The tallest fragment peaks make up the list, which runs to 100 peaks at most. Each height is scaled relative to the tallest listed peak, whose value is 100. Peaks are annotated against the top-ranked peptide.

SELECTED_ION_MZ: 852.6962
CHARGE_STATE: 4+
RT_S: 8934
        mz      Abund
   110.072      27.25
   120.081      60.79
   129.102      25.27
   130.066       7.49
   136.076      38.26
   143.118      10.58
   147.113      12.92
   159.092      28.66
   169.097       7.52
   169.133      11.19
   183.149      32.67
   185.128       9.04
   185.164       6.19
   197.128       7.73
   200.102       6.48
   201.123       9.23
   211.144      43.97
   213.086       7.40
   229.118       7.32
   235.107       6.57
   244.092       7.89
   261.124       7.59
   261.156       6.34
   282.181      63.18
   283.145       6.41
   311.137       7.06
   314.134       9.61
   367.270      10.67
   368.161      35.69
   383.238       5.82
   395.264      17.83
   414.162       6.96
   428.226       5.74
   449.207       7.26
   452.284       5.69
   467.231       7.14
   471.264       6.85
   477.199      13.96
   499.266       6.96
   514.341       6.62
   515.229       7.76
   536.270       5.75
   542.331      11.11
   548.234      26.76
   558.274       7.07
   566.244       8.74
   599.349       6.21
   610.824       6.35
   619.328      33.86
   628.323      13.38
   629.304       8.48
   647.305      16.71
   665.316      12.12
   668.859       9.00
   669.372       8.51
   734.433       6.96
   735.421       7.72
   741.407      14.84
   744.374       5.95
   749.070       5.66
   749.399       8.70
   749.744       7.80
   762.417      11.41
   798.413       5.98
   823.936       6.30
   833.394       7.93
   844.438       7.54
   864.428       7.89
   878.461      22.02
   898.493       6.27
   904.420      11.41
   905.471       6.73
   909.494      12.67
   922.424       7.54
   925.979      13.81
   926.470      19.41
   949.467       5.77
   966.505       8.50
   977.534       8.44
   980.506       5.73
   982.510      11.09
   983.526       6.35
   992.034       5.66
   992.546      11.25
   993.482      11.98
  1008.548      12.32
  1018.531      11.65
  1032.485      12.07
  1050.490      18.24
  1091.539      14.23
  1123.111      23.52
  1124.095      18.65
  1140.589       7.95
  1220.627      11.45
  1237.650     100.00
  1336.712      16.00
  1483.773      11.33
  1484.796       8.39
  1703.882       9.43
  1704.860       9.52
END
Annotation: 147.113 y1 +K; 383.238 y3 +HV; 628.323 y5 +MN; 741.407 y6 +L; 878.461 y7 +H; 977.534 y8 +V; 1140.589 y9 +Y; 1237.650 y10 +P; 619.328 y10(2+); 1336.712 y11 +V; 668.859 y11(2+); 1483.773 y12 +F; 823.936 y13(2+) +Y; 1703.882 y14 +G; 925.979 y15(2+) +F; 982.510 y16(2+) +L; 1123.111 y19(2+) +PLA; 749.070 y19(3+); 566.244 b5; 665.316 b6 +V; 922.424 b8 +WA; 993.482 b9 +A; 1050.490 b10 +G; 129.102 y1-H2O; 1220.627 y10-NH3; 610.824 y10-NH3(2+); 213.086 b2-H2O; 314.134 b3-H2O; 477.199 b4-H2O; 548.234 b5-H2O; 647.305 b6-H2O; 833.394 b7-H2O; 904.420 b8-H2O; 1032.485 b10-H2O; 169.133 internal VP-CO; 183.149 internal IP-CO; 185.128 internal LA; 197.128 internal VP; 200.102 internal AAG; 211.144 internal IP; 235.107 internal YA; 261.124 internal PY; 282.181 internal PLA; 283.145 internal YF-CO; 311.137 internal YF; 368.161 internal FGY; 395.264 internal IPLA; 428.226 internal AVWA; 467.231 internal GYFV; 515.229 internal FGYF; 542.331 internal PLALF; 110.072 immonium H; 120.081 immonium F; 136.076 immonium Y; 159.092 immonium W; 749.399 y19(3+) 13C
Candidates, best first:
#1 ETTYAVWAAGIPLALFGYFVPYVHLMNHVK	firm, 99%
Modified residues: none
Monoisotopic mass: 3406.7577 Da
Share of listed intensity explained: 72%
Backbone bonds with an ion: 20 of 29
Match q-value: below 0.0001
From protein: Monocarboxylate transporter 10 (Slc16a10, Q3U9N9)
Location: 287-316
Neutral mass: 3406.756 Da
Stretches of unproven order: E1-A5, W7-A8, P12-A14, M26-N27, H28-V29

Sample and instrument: The sample is from Mus musculus. Sample conditions: genotype: wild type; material: heart; extract: integral membrane fraction (carbonate-extracted); time: adult. Proteins were subjected to digestion with trypsin.